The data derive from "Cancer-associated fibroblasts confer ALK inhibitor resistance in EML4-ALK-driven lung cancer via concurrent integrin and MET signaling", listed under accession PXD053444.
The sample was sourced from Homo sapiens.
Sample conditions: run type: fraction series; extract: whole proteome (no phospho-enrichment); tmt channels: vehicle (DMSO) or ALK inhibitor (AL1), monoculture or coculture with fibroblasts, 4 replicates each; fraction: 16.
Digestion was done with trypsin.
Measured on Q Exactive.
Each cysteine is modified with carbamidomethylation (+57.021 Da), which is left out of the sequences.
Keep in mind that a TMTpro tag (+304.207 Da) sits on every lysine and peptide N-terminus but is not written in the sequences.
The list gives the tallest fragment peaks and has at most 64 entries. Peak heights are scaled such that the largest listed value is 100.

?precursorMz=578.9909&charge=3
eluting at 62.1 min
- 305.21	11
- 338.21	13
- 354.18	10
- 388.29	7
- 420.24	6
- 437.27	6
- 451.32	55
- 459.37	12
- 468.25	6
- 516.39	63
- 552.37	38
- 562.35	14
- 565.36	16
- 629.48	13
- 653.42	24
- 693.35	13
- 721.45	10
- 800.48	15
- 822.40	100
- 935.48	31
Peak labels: y1 +K at 451.32, y2 +T at 552.37, y3 +T at 653.42, y4 +F at 800.48, b1 +D at 420.24, b3 +CI at 693.35, b4 +E at 822.40, b5 +L at 935.48, tag ion at 305.21
First choice: DCIELFTTK
Assignment confidence: almost certain
Other possibilities: none found
Precursor mass error: -0.6 ppm | Intensity explained: 63% | Bonds covered: 7 of 8 | Protein match: Ubiquitin carboxyl-terminal hydrolase 15 (USP15, Q9Y4E8) | Order not fixed by the main ion series: C2-I3